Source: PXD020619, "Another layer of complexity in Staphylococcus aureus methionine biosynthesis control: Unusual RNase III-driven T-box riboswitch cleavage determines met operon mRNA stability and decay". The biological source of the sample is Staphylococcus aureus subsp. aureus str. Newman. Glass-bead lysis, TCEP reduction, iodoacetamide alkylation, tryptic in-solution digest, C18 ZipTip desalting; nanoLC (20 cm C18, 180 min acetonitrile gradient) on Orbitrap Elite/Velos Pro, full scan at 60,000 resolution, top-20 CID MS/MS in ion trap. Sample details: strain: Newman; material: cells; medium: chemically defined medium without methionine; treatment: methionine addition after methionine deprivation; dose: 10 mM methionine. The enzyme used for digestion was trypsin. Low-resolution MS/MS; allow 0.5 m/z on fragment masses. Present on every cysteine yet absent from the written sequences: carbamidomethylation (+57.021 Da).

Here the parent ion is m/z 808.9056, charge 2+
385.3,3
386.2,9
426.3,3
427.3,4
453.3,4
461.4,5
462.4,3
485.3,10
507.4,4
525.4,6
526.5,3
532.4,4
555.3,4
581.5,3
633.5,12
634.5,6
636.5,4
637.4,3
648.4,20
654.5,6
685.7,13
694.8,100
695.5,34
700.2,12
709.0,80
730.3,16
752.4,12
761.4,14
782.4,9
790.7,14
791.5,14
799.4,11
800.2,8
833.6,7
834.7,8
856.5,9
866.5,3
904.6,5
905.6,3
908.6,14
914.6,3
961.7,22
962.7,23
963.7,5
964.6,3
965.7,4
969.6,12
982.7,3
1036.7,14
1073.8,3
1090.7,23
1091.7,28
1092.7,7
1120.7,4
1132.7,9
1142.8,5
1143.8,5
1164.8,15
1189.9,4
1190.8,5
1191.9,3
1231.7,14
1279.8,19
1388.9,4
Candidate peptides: {"LSHDQQFLYVSNR[+10.0083]": 0.99}
Modified residues: a heavy SILAC label on R13
Bonds covered: 10 of 12
Fragment annotation: y3+ at 386.2, b4+ at 453.3, y4+ at 485.3, b5+ at 581.5, y5+ at 648.4, y11-H2O++ at 700.2, y11++ at 709.0, y12++ at 752.4, y6+ at 761.4, b7+ at 856.5, y7+ at 908.6, b8+ at 969.6, y8+ at 1036.7, b9+ at 1132.7, y9+ at 1164.8, b10+ at 1231.7, y10+ at 1279.8